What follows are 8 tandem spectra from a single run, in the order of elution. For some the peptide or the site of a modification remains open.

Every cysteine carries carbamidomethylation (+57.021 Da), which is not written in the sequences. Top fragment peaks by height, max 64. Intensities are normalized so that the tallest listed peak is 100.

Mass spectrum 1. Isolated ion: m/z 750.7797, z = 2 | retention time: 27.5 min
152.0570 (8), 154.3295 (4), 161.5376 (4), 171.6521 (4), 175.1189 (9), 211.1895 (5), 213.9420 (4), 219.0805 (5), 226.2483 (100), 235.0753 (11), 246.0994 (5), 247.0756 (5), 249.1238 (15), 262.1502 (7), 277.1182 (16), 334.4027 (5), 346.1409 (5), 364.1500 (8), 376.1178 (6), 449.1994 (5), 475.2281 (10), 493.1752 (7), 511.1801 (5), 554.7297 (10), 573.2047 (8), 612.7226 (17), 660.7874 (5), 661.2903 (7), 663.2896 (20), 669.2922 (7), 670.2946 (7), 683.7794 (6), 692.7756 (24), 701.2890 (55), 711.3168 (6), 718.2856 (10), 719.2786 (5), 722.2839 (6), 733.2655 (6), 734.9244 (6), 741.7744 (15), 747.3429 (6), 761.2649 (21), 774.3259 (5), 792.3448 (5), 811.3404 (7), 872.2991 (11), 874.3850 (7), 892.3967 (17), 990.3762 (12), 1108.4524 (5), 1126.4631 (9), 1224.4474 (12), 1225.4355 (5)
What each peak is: 175.1189 [y1], 249.1238 [a2], 262.1502 [y2], 277.1182 [b2], 346.1409 [b3-H2O], 364.1500 [b3], 475.2281 [y5-H3PO4], 493.1752 [b4-H2O], 511.1801 [b4], 573.2047 [y5], 612.7226 [y11(2+)], 663.2896 [y7-H3PO4], 722.2839 [b6-H2O], 741.7744 [precursor-H2O(2+)], 761.2649 [y7], 872.2991 [y8-NH3], 892.3967 [y9-H3PO4], 990.3762 [y9], 1126.4631 [y11-H3PO4], 1224.4474 [y11]
Sequences that fit: {"FESM(ox)TQGMGSS(ph)SR": "60%", "FESM(ox)TQGMGS(ph)SSR": "30%", "FESM(ox)TQGMGSSS(ph)R": "10%"}
The peaks do not settle the modification site.

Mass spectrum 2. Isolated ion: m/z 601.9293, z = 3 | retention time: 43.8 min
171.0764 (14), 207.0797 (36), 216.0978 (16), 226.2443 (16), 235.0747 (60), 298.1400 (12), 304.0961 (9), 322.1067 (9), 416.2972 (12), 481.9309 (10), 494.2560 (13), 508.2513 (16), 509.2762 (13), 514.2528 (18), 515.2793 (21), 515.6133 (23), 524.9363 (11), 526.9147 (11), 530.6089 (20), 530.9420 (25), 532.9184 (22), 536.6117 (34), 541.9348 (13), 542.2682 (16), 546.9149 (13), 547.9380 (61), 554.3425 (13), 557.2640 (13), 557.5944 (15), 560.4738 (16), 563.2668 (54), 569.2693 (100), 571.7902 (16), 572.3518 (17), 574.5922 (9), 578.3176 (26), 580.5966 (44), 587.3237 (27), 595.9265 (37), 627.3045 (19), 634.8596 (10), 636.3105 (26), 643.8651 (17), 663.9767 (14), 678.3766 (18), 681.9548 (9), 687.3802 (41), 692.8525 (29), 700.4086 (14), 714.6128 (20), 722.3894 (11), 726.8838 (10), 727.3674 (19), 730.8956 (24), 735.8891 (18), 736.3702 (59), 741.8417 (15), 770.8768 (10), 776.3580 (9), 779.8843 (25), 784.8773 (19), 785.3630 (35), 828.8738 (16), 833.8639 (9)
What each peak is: 171.0764 [b2-CH4SO], 207.0797 [a2], 235.0747 [b2], 304.0961 [b3-H2O], 322.1067 [b3], 416.2972 [y3], 569.2693 [precursor-H3PO4(3+)], 571.7902 [y9-H3PO4(2+)], 572.3518 [y5-H3PO4], 580.5966 [precursor-CH4SO(3+)], 595.9265 [precursor-H2O(3+)], 636.3105 [y10-H3PO4(2+)], 692.8525 [y11-H3PO4(2+)], 700.4086 [y6-H3PO4], 736.3702 [y12-H3PO4(2+)], 741.8417 [y11(2+)], 776.3580 [y12-H2O(2+)], 779.8843 [y13-H3PO4(2+)], 785.3630 [y12(2+)], 828.8738 [y13(2+)]
Sequences that fit: {"M(ox)SSIES(ph)FKQSS(ph)LRK": "50%", "M(ox)SSIES(ph)FKQS(ph)SLRK": "45%"}
The peaks do not settle the modification site.

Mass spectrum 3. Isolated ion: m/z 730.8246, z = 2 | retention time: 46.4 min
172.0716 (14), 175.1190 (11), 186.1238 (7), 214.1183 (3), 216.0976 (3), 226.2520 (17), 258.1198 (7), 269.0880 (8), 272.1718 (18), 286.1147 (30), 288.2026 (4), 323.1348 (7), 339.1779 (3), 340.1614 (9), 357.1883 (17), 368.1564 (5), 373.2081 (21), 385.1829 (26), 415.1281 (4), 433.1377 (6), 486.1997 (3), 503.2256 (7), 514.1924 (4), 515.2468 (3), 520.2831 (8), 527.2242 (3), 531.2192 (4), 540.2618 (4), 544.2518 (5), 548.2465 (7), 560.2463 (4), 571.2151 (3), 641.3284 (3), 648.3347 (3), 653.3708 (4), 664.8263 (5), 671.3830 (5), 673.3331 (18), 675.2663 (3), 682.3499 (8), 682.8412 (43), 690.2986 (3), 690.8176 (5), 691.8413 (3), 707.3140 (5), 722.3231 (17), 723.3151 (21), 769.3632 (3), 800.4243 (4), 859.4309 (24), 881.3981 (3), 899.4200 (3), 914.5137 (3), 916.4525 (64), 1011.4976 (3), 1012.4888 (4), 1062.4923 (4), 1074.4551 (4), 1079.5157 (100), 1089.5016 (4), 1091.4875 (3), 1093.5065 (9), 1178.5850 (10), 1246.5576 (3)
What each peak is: 175.1190 [y1], 216.0976 [b2], 288.2026 [y2], 385.1829 [y6(2+)], 433.1377 [b4-NH3], 671.3830 [y6-H3PO4], 675.2663 [b6-NH3], 769.3632 [y6], 800.4243 [y7-H3PO4]
Sequences that fit: {"QSSM(ox)LES(ph)SQVIR": "55%", "QSSM(ox)LESS(ph)QVIR": "35%"}
The peaks do not settle the modification site.

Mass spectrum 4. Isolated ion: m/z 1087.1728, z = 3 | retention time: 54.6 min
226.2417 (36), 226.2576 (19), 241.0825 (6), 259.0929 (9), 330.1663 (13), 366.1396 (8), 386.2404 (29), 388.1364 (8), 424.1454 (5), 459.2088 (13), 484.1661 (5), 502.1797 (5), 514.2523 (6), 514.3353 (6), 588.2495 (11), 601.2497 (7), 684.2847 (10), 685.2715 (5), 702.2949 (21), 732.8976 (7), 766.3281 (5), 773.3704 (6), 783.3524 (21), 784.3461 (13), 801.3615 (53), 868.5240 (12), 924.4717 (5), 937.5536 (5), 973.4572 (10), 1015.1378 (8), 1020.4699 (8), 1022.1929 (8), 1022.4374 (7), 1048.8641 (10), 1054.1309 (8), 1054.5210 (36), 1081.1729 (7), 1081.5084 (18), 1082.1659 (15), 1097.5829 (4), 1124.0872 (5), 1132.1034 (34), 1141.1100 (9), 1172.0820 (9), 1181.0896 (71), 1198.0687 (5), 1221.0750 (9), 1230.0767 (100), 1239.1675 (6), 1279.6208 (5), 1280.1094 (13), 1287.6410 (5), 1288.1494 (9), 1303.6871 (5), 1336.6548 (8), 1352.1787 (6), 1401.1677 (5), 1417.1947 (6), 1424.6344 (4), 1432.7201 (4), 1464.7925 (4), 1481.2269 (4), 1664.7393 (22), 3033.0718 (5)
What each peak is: 241.0825 [internal EE-H2O], 259.0929 [internal EE], 330.1663 [b3], 386.2404 [y4], 388.1364 [internal EEE], 459.2088 [b4], 502.1797 [internal EEEN], 514.2523 [internal PTTVD], 514.3353 [y5], 588.2495 [b5], 684.2847 [b6-H2O], 685.2715 [b6-NH3], 702.2949 [b6], 732.8976 [y13(2+)], 773.3704 [a7], 783.3524 [b7-H2O], 784.3461 [b7-NH3], 801.3615 [b7], 868.5240 [y8], 924.4717 [y18-H3PO4(2+)], 937.5536 [y9-H3PO4], 973.4572 [y18(2+)], 1020.4699 [y28(3+)], 1054.5210 [precursor-H3PO4(3+)], 1081.1729 [precursor-H2O(3+)], 1081.5084 [precursor-NH3(3+)], 1181.0896 [y23-H3PO4(2+)], 1221.0750 [y23-H2O(2+)], 1230.0767 [y23(2+)], 1279.6208 [y24(2+)], 1287.6410 [y25-H3PO4(2+)], 1288.1494 [y25-H3PO4(2+) iso1], 1352.1787 [y26-H3PO4(2+)], 1401.1677 [y26(2+)], 1464.7925 [y13], 1481.2269 [y28-H3PO4(2+)]
Sequences that fit: {"SIEEENVPTTVDS(ph)GAADTTVKS(ph)PEKKPAAK": "80%", "something unlisted": "20%"}

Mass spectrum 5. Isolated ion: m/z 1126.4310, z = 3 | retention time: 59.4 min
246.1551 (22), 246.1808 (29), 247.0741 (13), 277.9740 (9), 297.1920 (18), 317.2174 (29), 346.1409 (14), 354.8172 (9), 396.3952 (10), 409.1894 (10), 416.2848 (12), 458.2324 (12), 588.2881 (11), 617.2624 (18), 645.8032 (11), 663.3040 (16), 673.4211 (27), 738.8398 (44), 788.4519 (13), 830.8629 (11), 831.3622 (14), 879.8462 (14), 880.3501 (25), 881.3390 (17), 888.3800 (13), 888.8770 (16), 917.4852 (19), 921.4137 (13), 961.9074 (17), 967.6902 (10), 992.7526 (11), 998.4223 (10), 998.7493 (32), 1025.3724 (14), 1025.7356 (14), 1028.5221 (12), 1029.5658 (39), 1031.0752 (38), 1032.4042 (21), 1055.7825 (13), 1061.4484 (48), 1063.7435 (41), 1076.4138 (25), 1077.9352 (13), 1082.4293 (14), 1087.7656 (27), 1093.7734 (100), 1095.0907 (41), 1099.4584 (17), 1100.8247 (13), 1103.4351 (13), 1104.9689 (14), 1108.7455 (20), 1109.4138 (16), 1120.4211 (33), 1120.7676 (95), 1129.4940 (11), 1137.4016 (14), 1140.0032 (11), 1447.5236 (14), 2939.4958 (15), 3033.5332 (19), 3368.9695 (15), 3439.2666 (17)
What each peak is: 246.1808 [y2], 297.1920 [internal PAK], 317.2174 [y3], 416.2848 [y4], 588.2881 [y10(2+)], 645.8032 [y11(2+)], 673.4211 [y6], 738.8398 [y13(2+)], 788.4519 [y7], 830.8629 [y15-H3PO4(2+)], 831.3622 [y15-H3PO4(2+) iso1], 879.8462 [y15(2+)], 880.3501 [y15(2+) iso1], 881.3390 [b8], 888.3800 [y16-H3PO4(2+)], 888.8770 [y16-H3PO4(2+) iso1], 917.4852 [y8], 961.9074 [y17-H3PO4(2+)], 1028.5221 [y9-H2O], 1076.4138 [y18(2+)], 1093.7734 [precursor-H3PO4(3+)], 1120.4211 [precursor-H2O(3+)], 1120.7676 [precursor-NH3(3+)]
Sequences that fit: {"ST(ph)PAKNSDSEEMFDS(ph)DGEDEEEDKEVAVK": "45%", "S(ph)TPAKNSDSEEMFDS(ph)DGEDEEEDKEVAVK": "40%", "STPAKNS(ph)DSEEMFDS(ph)DGEDEEEDKEVAVK": "15%"}
The peaks do not settle the modification site.

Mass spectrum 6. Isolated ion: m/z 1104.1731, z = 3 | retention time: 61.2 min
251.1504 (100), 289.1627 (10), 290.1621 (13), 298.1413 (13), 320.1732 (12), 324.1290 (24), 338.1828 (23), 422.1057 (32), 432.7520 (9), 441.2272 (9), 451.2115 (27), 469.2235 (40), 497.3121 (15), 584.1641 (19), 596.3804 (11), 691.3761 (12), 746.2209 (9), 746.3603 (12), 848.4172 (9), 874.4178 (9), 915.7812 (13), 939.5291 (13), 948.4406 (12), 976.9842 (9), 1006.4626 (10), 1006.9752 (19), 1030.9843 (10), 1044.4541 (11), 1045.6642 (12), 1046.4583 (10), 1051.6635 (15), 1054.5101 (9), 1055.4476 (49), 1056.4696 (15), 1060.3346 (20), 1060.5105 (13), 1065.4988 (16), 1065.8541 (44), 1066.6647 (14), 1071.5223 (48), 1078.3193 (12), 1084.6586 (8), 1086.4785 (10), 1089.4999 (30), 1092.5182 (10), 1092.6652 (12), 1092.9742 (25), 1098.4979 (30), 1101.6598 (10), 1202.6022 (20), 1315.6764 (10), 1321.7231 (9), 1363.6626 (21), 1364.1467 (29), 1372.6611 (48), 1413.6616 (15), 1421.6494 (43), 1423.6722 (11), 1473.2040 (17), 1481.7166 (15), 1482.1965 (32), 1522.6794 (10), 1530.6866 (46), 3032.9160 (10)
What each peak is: 251.1504 [b2], 289.1627 [y2], 320.1732 [b3-H2O], 338.1828 [b3], 441.2272 [a4], 451.2115 [b4-H2O], 469.2235 [b4], 746.3603 [y6], 848.4172 [y14(2+)], 874.4178 [y7], 1046.4583 [b18-NH3(2+)], 1054.5101 [y18-H3PO4(2+)], 1071.5223 [precursor-H3PO4(3+)], 1089.4999 [y9], 1098.4979 [precursor-NH3(3+)], 1202.6022 [y10], 1315.6764 [y11], 1372.6611 [y24-H3PO4(2+)], 1421.6494 [y24(2+)], 1530.6866 [y26(2+)]
Sequences that fit: {"HISMPPVQQSS(ph)SQQQDHLLSQQSQQNNR": "40%", "HISMPPVQQSSS(ph)QQQDHLLSQQSQQNNR": "35%", "HISMPPVQQS(ph)SSQQQDHLLSQQSQQNNR": "15%"}
The peaks do not settle the modification site.

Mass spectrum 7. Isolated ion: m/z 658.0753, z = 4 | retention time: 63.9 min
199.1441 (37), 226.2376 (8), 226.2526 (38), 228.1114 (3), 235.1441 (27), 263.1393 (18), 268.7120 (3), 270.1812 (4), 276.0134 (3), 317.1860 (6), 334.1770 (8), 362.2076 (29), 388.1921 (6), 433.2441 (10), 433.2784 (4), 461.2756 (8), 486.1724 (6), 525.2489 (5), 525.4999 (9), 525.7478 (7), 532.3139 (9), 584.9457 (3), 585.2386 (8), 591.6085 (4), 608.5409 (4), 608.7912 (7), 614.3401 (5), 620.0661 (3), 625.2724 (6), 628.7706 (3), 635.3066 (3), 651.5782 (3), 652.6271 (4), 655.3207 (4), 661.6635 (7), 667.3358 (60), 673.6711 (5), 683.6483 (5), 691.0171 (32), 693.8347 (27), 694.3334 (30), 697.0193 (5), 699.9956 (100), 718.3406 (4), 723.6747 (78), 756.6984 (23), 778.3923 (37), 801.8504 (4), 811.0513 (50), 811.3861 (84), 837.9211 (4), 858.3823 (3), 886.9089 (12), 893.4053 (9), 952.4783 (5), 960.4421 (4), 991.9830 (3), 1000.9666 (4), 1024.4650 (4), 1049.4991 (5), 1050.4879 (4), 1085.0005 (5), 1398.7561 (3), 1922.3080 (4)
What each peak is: 199.1441 [b2], 235.1441 [internal VY-CO], 263.1393 [internal VY], 334.1770 [internal YVA], 362.2076 [b3], 433.2441 [internal VYVA], 433.2784 [a4], 461.2756 [b4], 532.3139 [b5], 608.5409 [y22(4+)], 608.7912 [y22(4+) iso1], 693.8347 [y13(2+)], 694.3334 [y13(2+) iso1], 699.9956 [y19(3+)], 723.6747 [y20(3+)], 756.6984 [y21(3+)], 811.0513 [y22(3+)], 811.3861 [y22(3+) iso1], 1000.9666 [y18(2+)], 1049.4991 [y19(2+)], 1085.0005 [y20(2+)]
Sequences that fit: {"VVYVAPPRPPS(ph)PVREGSEEGSSPR": "70%", "VVYVAPPRPPSPVREGSEEGSS(ph)PR": "10%", "VVYVAPPRPPSPVREGSEEGS(ph)SPR": "5%"}
The peaks do not settle the modification site.
Protein's organism: Arabidopsis thaliana

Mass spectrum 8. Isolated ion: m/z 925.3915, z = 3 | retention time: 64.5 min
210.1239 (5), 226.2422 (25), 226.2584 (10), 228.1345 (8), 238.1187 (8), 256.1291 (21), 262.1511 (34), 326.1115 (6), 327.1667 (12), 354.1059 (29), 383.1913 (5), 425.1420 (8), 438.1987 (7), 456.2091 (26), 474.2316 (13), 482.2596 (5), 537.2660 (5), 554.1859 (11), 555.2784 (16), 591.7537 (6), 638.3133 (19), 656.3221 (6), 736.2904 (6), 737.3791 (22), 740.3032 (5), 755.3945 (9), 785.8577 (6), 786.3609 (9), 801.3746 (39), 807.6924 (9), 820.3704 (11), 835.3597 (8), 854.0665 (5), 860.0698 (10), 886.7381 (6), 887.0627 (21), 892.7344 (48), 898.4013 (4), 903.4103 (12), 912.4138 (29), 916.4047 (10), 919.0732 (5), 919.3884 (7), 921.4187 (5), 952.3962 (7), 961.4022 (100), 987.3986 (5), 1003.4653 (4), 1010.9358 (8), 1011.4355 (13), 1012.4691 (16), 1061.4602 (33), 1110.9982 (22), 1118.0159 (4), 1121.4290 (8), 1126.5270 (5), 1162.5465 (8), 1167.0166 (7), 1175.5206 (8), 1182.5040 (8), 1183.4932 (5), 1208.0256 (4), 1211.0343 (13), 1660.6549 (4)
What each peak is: 256.1291 [b3-H3PO4], 262.1511 [y2], 326.1115 [a3], 327.1667 [b4-H3PO4], 354.1059 [b3], 425.1420 [b4], 456.2091 [b5-H3PO4], 474.2316 [y4], 554.1859 [b5], 555.2784 [b6-H3PO4], 591.7537 [y10(2+)], 656.3221 [b7-H3PO4], 736.2904 [b7-H2O], 740.3032 [internal PSS(ph)PYK], 755.3945 [b8-H3PO4], 785.8577 [y13(2+)], 786.3609 [y13(2+) iso1], 801.3746 [y7], 807.6924 [y21(3+)], 820.3704 [y14-H3PO4(2+)], 835.3597 [b8-H2O], 892.7344 [precursor-H3PO4(3+)], 912.4138 [y16-H3PO4(2+)], 916.4047 [y8], 919.3884 [precursor-H2O(3+)], 952.3962 [y16-H2O(2+)], 961.4022 [y16(2+)], 987.3986 [b17(2+)], 1010.9358 [y17(2+)], 1011.4355 [y17(2+) iso1], 1012.4691 [y18-H3PO4(2+)], 1061.4602 [y18(2+)], 1110.9982 [y19(2+)], 1126.5270 [y20-H3PO4(2+)], 1175.5206 [y20(2+)], 1182.5040 [y10], 1208.0256 [b22-H3PO4(2+)], 1211.0343 [y21(2+)]
Sequences that fit: {"S(ph)SVAEVTVPSS(ph)PYKHEDPTEPDSR": "50%", "SS(ph)VAEVTVPSS(ph)PYKHEDPTEPDSR": "50%"}
The peaks do not settle the modification site.

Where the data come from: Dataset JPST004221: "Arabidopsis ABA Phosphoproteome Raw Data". The sample was sourced from Arabidopsis thaliana. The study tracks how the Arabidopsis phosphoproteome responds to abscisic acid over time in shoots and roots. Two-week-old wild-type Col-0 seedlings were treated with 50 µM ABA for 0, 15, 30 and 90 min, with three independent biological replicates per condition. Conditions of this sample: strain: Col-0; genotype: wild type; material: root; treatment: abscisic acid (ABA); dose: 50 µM; time: 0 min; extract: phosphopeptide enrichment (HAMMOC). The protease here was trypsin. How were the spectra acquired? On Q Exactive, using HCD.